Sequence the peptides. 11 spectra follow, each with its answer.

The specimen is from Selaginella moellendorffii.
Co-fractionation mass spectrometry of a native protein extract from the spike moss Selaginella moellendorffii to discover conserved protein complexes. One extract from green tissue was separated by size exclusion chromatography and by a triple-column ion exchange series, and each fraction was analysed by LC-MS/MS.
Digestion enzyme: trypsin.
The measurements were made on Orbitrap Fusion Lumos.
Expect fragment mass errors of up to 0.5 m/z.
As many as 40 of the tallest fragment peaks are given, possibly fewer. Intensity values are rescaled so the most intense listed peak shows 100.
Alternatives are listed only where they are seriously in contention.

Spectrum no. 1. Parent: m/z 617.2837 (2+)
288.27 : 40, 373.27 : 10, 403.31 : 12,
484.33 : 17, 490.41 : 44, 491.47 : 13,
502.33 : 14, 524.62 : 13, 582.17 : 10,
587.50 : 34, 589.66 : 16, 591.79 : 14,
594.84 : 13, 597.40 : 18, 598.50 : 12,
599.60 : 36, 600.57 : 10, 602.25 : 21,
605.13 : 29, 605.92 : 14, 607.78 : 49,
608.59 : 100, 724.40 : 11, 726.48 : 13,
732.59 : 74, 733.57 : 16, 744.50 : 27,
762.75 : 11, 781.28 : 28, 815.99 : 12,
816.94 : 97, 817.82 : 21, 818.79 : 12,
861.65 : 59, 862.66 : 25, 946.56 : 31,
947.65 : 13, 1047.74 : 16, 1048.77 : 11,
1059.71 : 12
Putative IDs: {"ADGEELESDIR": 0.99}
Elemental formula: C49H80N14O23
Intensity explained: 57%
Cleavages seen: 8 of 10
What each peak is:
m/z 288.27: y2
m/z 373.27: b4
m/z 403.31: y3
m/z 484.33: b5-H2O
m/z 490.41: y4
m/z 491.47: y4 M+1
m/z 502.33: b5
m/z 524.62: y9^2
m/z 582.17: y10^2
m/z 597.40: b6-H2O
m/z 608.59: parent-H2O^2
m/z 726.48: b7-H2O
m/z 732.59: y6
m/z 733.57: y6 M+1
m/z 744.50: b7
m/z 861.65: y7
m/z 862.66: y7 M+1
m/z 946.56: b9
m/z 947.65: b9 M+1
m/z 1047.74: y9
m/z 1048.77: y9 M+1
m/z 1059.71: b10

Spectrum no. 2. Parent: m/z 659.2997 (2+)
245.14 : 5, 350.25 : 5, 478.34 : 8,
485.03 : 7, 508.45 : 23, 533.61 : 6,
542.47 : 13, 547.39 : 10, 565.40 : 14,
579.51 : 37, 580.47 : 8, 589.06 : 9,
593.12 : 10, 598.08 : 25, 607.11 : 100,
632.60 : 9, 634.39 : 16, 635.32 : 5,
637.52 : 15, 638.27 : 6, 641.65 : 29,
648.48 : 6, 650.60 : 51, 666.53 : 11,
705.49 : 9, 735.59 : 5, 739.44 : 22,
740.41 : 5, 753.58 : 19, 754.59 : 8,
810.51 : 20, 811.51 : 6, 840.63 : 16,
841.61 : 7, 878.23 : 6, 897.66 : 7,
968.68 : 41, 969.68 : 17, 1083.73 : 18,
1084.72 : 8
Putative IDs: {"HGITVASSSGADES": 0.99}
Elemental formula: C52H84N16O24
Intensity explained: 80%
Cleavages seen: 9 of 13
Species: Selaginella moellendorffii
What each peak is:
m/z 350.25: y3
m/z 478.34: y5
m/z 485.03: b11^2
m/z 508.45: b5
m/z 542.47: b12^2
m/z 547.39: y6-H2O
m/z 565.40: y6
m/z 579.51: b6
m/z 580.47: b6 M+1
m/z 607.11: b13^2
m/z 634.39: y7-H2O
m/z 635.32: y7-H2O M+1
m/z 648.48: b7-H2O
m/z 650.60: parent-H2O^2
m/z 666.53: b7
m/z 735.59: b8-H2O
m/z 739.44: y8
m/z 740.41: y8 M+1
m/z 753.58: b8
m/z 754.59: b8 M+1
m/z 810.51: y9
m/z 811.51: y9 M+1
m/z 840.63: b9
m/z 841.61: b9 M+1
m/z 897.66: b10
m/z 968.68: b11
m/z 969.68: b11 M+1
m/z 1083.73: b12
m/z 1084.72: b12 M+1

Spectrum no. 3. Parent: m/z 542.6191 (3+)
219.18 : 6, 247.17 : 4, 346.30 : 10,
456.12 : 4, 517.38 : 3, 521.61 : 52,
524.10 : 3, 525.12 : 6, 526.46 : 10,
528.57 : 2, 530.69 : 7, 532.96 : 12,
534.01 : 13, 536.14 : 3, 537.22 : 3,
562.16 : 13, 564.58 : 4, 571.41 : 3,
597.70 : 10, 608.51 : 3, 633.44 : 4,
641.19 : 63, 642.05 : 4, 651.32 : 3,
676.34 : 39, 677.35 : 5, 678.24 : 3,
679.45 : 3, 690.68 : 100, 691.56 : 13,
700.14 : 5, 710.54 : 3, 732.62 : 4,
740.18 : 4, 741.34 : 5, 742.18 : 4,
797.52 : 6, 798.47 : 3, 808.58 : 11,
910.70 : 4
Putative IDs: {"M[+15.9949]VVSAAGAVNHDALVR": 0.99}
Elemental formula: C68H116N22O22S
Intensity explained: 57%
Cleavages seen: 8 of 15
What each peak is:
m/z 219.18: a2
m/z 247.17: b2
m/z 346.30: b3
m/z 526.46: y10^2
m/z 562.16: y11^2
m/z 597.70: y12^2
m/z 641.19: y13^2
m/z 676.34: b14^2
m/z 690.68: y14^2
m/z 710.54: y6
m/z 740.18: y15^2

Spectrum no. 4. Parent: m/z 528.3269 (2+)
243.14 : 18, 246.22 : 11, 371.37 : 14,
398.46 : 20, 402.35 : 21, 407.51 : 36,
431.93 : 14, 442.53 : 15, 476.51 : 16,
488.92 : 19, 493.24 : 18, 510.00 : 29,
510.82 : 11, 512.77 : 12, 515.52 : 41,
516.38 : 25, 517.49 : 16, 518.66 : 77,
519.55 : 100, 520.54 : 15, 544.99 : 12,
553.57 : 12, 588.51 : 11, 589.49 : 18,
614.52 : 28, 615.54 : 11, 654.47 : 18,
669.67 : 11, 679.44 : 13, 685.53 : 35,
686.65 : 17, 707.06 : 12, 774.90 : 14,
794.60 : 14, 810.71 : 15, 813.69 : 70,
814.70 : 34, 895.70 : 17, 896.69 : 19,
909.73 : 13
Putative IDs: {"LEQAVLGVVK": 0.99}
Elemental formula: C48H86N12O14
Intensity explained: 54%
Cleavages seen: 7 of 9
Species: Selaginella moellendorffii
What each peak is:
m/z 243.14: b2
m/z 246.22: y2
m/z 371.37: b3
m/z 402.35: y4
m/z 407.51: y8^2
m/z 442.53: b4
m/z 515.52: y5
m/z 519.55: parent-H2O^2
m/z 614.52: y6
m/z 615.54: y6 M+1
m/z 654.47: b6
m/z 685.53: y7
m/z 686.65: y7 M+1
m/z 810.71: b8
m/z 813.69: y8
m/z 814.70: y8 M+1
m/z 909.73: b9

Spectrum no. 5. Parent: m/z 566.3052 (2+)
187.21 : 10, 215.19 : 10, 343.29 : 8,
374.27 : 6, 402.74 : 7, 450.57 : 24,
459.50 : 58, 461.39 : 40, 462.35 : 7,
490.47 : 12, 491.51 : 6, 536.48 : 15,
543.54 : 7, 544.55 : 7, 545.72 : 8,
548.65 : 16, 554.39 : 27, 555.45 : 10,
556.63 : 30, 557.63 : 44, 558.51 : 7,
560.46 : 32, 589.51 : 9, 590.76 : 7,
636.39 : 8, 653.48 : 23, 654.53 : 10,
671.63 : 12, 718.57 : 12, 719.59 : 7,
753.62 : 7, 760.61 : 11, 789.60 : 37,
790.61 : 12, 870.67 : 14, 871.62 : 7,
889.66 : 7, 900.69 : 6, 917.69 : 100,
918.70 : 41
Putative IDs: {"ELESLVSQAR": 0.99}
Elemental formula: C47H82N14O18
Intensity explained: 42%
Cleavages seen: 6 of 9
Species: Selaginella moellendorffii
What each peak is:
m/z 215.19: a2
m/z 374.27: y3
m/z 459.50: b4
m/z 461.39: y4
m/z 462.35: y4 M+1
m/z 543.54: y5-NH3
m/z 554.39: b5-H2O
m/z 555.45: b5-H2O M+1
m/z 557.63: parent-H2O^2
m/z 560.46: y5
m/z 653.48: b6-H2O
m/z 654.53: b6-H2O M+1
m/z 671.63: b6
m/z 760.61: y7
m/z 889.66: y8

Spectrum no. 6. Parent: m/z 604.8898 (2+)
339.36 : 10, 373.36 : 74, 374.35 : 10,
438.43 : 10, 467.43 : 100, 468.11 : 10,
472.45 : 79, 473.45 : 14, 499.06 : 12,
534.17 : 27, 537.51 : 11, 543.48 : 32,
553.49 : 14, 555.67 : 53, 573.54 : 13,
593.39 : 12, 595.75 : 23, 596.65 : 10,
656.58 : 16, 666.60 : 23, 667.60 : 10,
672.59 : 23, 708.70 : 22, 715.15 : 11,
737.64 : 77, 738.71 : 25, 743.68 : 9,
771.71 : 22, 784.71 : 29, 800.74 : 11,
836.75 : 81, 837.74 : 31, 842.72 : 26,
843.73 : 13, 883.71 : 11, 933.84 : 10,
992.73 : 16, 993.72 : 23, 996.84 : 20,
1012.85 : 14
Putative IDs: {"VILVQIAVPTR": 0.99}
Elemental formula: C56H101N15O14
Intensity explained: 60%
Cleavages seen: 9 of 10
Species: Selaginella moellendorffii
What each peak is:
m/z 373.36: y3
m/z 374.35: y3 M+1
m/z 472.45: y4
m/z 473.45: y4 M+1
m/z 499.06: y9^2
m/z 543.48: y5
m/z 553.49: b5
m/z 555.67: y10^2
m/z 656.58: y6
m/z 666.60: b6
m/z 667.60: b6 M+1
m/z 737.64: b7
m/z 738.71: b7 M+1
m/z 784.71: y7
m/z 836.75: b8
m/z 837.74: b8 M+1
m/z 883.71: y8
m/z 933.84: b9
m/z 996.84: y9

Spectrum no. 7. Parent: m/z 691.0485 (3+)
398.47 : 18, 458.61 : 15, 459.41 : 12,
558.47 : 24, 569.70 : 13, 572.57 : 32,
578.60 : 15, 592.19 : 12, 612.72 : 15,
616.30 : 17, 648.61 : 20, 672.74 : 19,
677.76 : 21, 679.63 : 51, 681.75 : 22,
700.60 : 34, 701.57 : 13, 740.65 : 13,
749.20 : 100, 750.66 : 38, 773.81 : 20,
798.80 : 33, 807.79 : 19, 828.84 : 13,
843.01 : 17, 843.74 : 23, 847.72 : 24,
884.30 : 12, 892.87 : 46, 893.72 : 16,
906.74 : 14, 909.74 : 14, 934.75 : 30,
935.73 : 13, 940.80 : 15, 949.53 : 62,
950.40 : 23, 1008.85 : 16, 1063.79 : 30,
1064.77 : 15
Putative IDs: {"KIGVQPNATVESFQNAVLR": 0.99}
Elemental formula: C91H151N27O28
Intensity explained: 48%
Cleavages seen: 11 of 18
What each peak is:
m/z 398.47: b4
m/z 458.61: y4
m/z 569.70: b11^2
m/z 572.57: y5
m/z 677.76: b13-H2O^2
m/z 700.60: y6
m/z 701.57: y6 M+1
m/z 750.66: b14^2
m/z 773.81: y14^2
m/z 798.80: b15-H2O^2
m/z 807.79: b15^2
m/z 843.01: b16^2
m/z 847.72: y7
m/z 892.87: b17^2
m/z 909.74: b9
m/z 934.75: y8
m/z 935.73: y8 M+1
m/z 1008.85: b10
m/z 1063.79: y9
m/z 1064.77: y9 M+1

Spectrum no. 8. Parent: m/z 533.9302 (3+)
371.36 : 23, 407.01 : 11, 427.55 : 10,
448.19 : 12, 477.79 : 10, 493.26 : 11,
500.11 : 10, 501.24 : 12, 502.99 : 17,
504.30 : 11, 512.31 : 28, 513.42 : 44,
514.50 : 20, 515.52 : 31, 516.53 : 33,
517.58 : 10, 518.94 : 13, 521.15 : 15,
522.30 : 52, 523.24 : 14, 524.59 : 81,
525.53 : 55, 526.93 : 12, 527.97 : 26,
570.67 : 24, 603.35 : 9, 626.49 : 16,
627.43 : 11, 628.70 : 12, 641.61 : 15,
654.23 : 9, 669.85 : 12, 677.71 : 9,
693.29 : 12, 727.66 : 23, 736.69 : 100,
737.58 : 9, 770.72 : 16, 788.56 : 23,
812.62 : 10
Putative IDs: {"KSEDAAGEWIHTAGK": 0.99}
Elemental formula: C69H106N20O24
Intensity explained: 31%
Cleavages seen: 6 of 14
What each peak is:
m/z 407.01: y7^2
m/z 500.11: y9^2
m/z 513.42: y5
m/z 514.50: y5 M+1
m/z 626.49: y6
m/z 628.70: y12^2
m/z 727.66: b14^2 or y14-H2O^2
m/z 736.69: y14^2
m/z 788.56: b8
m/z 812.62: y7

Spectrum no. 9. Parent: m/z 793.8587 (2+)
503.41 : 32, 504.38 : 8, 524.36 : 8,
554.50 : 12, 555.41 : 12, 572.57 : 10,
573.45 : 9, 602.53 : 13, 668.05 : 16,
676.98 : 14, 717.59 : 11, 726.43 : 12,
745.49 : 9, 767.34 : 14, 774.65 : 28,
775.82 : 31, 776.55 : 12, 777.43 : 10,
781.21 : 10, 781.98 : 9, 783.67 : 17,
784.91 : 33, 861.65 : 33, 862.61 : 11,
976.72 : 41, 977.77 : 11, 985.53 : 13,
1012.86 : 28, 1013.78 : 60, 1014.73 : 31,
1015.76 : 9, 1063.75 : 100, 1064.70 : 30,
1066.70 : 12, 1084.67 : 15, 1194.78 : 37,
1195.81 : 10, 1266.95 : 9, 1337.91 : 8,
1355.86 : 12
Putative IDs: {"FSSAMSDSGDVSLAGR": 0.99}
Elemental formula: C64H103N19O26S
Intensity explained: 64%
Cleavages seen: 10 of 15
What each peak is:
m/z 503.41: y5
m/z 504.38: y5 M+1
m/z 524.36: b5
m/z 602.53: y6
m/z 668.05: y14-H2O^2
m/z 676.98: y14^2
m/z 717.59: y7
m/z 726.43: b7
m/z 774.65: y8
m/z 784.91: parent-H2O^2
m/z 861.65: y9
m/z 862.61: y9 M+1
m/z 976.72: y10
m/z 977.77: y10 M+1
m/z 985.53: b10
m/z 1063.75: y11
m/z 1064.70: y11 M+1
m/z 1066.70: b11-H2O
m/z 1084.67: b11
m/z 1194.78: y12
m/z 1195.81: y12 M+1
m/z 1337.91: b14-H2O
m/z 1355.86: b14

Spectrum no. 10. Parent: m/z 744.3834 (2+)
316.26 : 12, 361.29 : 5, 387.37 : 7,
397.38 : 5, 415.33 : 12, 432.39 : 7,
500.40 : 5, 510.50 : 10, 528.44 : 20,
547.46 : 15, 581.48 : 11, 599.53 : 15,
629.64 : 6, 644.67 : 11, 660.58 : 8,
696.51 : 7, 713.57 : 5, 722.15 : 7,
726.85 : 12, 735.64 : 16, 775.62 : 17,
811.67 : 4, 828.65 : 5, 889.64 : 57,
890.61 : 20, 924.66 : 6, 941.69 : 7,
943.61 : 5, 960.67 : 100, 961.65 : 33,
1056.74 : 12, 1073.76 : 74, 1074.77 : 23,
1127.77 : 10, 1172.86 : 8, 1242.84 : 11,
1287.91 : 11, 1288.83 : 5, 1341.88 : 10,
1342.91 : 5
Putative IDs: {"SLDVLANDLDADVK": 0.99}
Elemental formula: C63H106N16O25
Intensity explained: 96%
Cleavages seen: 12 of 13
What each peak is:
m/z 316.26: b3
m/z 361.29: y3
m/z 387.37: a4
m/z 397.38: b4-H2O
m/z 415.33: b4
m/z 432.39: y4
m/z 500.40: a5
m/z 510.50: b5-H2O
m/z 528.44: b5
m/z 547.46: y5
m/z 581.48: b6-H2O
m/z 599.53: b6
m/z 644.67: y12^2
m/z 660.58: y6
m/z 696.51: b7-NH3
m/z 713.57: b7
m/z 735.64: parent-H2O^2
m/z 775.62: y7
m/z 811.67: b8-NH3
m/z 828.65: b8
m/z 889.64: y8
m/z 890.61: y8 M+1
m/z 924.66: b9-NH3
m/z 941.69: b9
m/z 943.61: y9-NH3
m/z 960.67: y9
m/z 961.65: y9 M+1
m/z 1056.74: b10
m/z 1073.76: y10
m/z 1074.77: y10 M+1
m/z 1127.77: b11
m/z 1172.86: y11
m/z 1242.84: b12
m/z 1287.91: y12
m/z 1288.83: y12 M+1
m/z 1341.88: b13
m/z 1342.91: b13 M+1

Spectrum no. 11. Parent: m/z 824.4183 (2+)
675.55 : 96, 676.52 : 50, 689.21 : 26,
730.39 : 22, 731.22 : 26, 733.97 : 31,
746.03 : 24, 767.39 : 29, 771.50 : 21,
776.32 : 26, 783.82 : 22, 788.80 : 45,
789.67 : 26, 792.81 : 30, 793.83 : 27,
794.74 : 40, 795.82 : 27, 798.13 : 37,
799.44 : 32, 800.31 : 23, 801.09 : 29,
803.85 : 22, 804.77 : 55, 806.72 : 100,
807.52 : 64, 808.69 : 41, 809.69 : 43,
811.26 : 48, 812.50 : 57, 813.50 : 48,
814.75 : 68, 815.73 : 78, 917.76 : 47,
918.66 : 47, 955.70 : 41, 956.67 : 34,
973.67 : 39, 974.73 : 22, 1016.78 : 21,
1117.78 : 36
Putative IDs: {"TSVGDATVEIPLGNM[+15.9949]K": 0.90}
Elemental formula: C69H118N18O26S
Intensity explained: 26%
Cleavages seen: 4 of 15
What each peak is:
m/z 675.55: y6
m/z 676.52: y6 M+1
m/z 771.50: y7-NH3
m/z 815.73: parent-H2O^2
m/z 917.76: y8
m/z 973.67: b10
m/z 974.73: b10 M+1
m/z 1016.78: y9
m/z 1117.78: y10